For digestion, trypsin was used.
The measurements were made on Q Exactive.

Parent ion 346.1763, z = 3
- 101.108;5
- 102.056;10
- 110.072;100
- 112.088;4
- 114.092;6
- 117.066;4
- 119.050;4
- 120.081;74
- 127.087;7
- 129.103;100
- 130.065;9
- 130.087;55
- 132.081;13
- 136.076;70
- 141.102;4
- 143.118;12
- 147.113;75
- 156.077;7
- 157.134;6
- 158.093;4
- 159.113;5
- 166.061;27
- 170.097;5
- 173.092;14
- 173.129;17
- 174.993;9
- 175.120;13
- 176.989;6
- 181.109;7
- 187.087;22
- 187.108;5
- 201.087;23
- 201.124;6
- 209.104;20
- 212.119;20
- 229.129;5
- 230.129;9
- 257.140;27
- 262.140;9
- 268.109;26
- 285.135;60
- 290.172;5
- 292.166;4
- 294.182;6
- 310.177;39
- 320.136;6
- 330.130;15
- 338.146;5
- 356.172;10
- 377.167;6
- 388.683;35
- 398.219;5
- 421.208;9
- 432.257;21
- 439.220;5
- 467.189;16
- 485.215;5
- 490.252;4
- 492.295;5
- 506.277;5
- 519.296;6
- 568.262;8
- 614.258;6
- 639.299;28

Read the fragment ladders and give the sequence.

The neutral mass of the precursor (m/z 346.1763, 3+) is 1035.507 Da.

From the C-terminus, the y series, with water plus one proton (19.018) as its origin:
y1 147.113: +128.095 = K
y2 310.177: +163.064 = Y
y3 439.220: +129.043 = E
y4 568.262: +129.042 = E
y5 639.299: +71.037 = A
Difference between MH+ and the last y ion: 397.22 = a gap that this step does not resolve

Result: {397.22}AEEYK, incomplete where a mass is shown.

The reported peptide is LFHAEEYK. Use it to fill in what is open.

397.22 Da is LFH, whose residues add up to 397.211.
Total: 1035.503 Da calculated, 1035.507 Da from the precursor.

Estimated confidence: 99%
Fragment matches: {"y1 +K": 147.113, "y2 +Y": 310.177, "y3 +E": 439.220, "y4 +E": 568.262, "y5 +A": 639.299, "y6++ +H": 388.683, "b3 +LFH": 398.219, "y1-H2O": 129.103, "y1-NH3": 130.087, "y2-H2O": 292.166, "y3-H2O": 421.208, "internal AE-CO": 173.092, "internal HA-CO": 181.109, "internal AE": 201.087, "internal HA": 209.104, "internal FH-CO": 257.140, "internal FH": 285.135, "internal HAE-H2O": 320.136, "internal AEE": 330.130, "internal HAE": 338.146, "internal FHA": 356.172, "internal HAEE": 467.189, "internal FHAE": 485.215, "immonium K": 101.108, "immonium E": 102.056, "immonium H": 110.072, "immonium F": 120.081, "immonium Y": 136.076}